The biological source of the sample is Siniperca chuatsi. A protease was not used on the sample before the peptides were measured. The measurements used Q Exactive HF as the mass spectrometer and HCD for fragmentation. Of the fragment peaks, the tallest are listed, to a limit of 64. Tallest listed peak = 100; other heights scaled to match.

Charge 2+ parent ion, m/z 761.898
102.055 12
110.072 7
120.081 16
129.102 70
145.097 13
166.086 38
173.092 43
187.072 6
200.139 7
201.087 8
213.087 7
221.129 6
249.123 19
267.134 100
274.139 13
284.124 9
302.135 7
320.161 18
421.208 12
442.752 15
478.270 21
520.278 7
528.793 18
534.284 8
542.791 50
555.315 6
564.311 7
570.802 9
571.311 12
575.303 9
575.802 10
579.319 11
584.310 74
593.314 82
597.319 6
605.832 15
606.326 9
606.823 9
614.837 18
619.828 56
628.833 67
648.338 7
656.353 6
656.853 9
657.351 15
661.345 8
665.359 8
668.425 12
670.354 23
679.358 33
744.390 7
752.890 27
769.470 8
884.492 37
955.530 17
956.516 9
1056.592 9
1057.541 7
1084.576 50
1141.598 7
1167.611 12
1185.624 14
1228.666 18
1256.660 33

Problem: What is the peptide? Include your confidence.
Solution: KAGARALTDAETATF
Probability: 0.99

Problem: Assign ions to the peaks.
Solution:
y1 166.086
y2 267.134
b2 200.139
b7 668.425
b8 769.470
b9 884.492
b9^2 442.752
b10 955.530
b10^2 478.270
b11 1084.576
b11^2 542.791
b12 1185.624
b12^2 593.314
b13 1256.660
b13^2 628.833
b14^2 679.358
y2-H2O 249.123
y3-H2O 320.161
y4-H2O 421.208
b12-H2O 1167.611
b12-H2O^2 584.310
b13-H2O^2 619.828
b14-H2O^2 670.354
a13 1228.666
precursor-H2O^2 752.890
TA-CO internal 145.097
TA internal 173.092
DA internal 187.072
AE internal 201.087
TAT internal 274.139
AET-H2O internal 284.124
AET internal 302.135
immonium E 102.055
immonium F 120.081

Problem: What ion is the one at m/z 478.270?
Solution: Assignment for m/z 478.270: b10^2, i.e. the first 10 residues (KAGARALTDA), charge 2+.

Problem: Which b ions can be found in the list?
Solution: b2, b7, b8, b9, b10, b11, b12, b13 and b14.